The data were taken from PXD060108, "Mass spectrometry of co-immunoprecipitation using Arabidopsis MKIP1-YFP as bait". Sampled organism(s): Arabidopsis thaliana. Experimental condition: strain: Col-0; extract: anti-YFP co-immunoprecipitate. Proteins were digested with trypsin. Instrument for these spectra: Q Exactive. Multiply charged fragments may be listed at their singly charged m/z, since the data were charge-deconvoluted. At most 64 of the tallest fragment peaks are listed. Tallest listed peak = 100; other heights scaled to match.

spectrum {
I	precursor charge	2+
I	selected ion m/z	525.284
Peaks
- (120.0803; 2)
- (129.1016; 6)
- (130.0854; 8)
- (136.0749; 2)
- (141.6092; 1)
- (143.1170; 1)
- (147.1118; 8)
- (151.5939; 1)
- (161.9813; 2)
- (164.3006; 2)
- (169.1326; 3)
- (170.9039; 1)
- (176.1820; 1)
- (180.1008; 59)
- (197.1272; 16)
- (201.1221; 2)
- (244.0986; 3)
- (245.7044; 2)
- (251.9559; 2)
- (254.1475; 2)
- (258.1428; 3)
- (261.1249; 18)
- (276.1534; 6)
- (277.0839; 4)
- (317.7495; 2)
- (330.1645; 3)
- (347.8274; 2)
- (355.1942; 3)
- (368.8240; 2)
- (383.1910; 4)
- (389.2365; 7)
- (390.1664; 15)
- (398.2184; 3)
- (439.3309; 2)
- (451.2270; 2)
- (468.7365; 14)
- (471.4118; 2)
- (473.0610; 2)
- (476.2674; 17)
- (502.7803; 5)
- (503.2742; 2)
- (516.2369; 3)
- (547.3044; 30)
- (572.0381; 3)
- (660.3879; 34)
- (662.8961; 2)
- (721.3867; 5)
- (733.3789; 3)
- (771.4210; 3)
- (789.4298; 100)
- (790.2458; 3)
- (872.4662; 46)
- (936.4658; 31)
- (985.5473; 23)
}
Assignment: IM(+15.99)EIASLEK
Estimated confidence: probable
Lower-ranked matches: nothing close
Monoisotopic mass: 1048.5474 Da
Explained intensity: 70%
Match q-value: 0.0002
Stretches of unproven order: none
Fragment ions:
129.10  y1-H2O
130.09  y1-NH3
147.11  y1
197.13  b2-CH4SO
201.12  int. SL
258.14  y2-H2O
261.12  b2
276.15  y2
277.08  int. M(+15.99)E
330.16  int. SLE
389.24  y3
390.17  b3
468.74  y8++
476.27  y4
547.30  y5
660.39  y6
771.42  y7-H2O
789.43  y7
872.47  y8-CH4SO
936.47  y8